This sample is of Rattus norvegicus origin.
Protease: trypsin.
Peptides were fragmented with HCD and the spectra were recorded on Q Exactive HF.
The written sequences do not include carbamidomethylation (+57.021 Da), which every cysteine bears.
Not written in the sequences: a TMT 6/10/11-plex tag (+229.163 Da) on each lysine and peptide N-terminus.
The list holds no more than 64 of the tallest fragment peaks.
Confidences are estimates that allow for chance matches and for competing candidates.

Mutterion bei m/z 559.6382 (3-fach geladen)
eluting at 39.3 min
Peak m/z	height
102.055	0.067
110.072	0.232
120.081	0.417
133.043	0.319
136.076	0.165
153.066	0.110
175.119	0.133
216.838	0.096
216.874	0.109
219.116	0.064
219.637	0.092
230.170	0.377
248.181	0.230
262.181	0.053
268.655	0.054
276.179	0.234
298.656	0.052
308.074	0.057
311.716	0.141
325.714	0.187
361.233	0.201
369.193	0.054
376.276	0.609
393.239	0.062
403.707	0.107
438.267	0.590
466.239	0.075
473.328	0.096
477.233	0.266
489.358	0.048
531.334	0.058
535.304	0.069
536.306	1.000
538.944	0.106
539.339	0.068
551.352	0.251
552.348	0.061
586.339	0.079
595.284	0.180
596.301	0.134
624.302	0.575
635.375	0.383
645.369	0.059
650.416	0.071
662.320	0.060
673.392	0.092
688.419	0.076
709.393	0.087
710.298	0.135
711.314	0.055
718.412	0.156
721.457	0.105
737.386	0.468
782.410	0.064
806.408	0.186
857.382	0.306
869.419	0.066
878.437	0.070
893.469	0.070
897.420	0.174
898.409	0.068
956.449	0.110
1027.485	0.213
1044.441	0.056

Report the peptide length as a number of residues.
12 residues.

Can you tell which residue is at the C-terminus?
R, that is, arginine.

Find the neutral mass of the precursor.
1675.893 Da [(m/z − 1.00728) × 3].

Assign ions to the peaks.
m/z 102.055: imm E
m/z 110.072: imm H
m/z 120.081: imm F
m/z 136.076: imm Y
m/z 175.119: y1
m/z 219.637: b2 2+
m/z 230.170: whole tag
m/z 276.179: b3 2+
m/z 325.714: b4 2+
m/z 361.233: b5 2+
m/z 438.267: b2
m/z 466.239: y3
m/z 551.352: b3
m/z 595.284: y4
m/z 650.416: b4
m/z 721.457: b5
m/z 857.382: y6
m/z 956.449: y7
m/z 1027.485: y8

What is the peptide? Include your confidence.
AHLVAVFN(+0.98)EYQR - 0.98

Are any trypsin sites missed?
None.

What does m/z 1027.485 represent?
Identity of m/z 1027.485: y8 - the last 8 residues (AVFNEYQR), charge 1+.

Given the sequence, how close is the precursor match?
Theory gives m/z 559.6368; the error is then +2.5 ppm.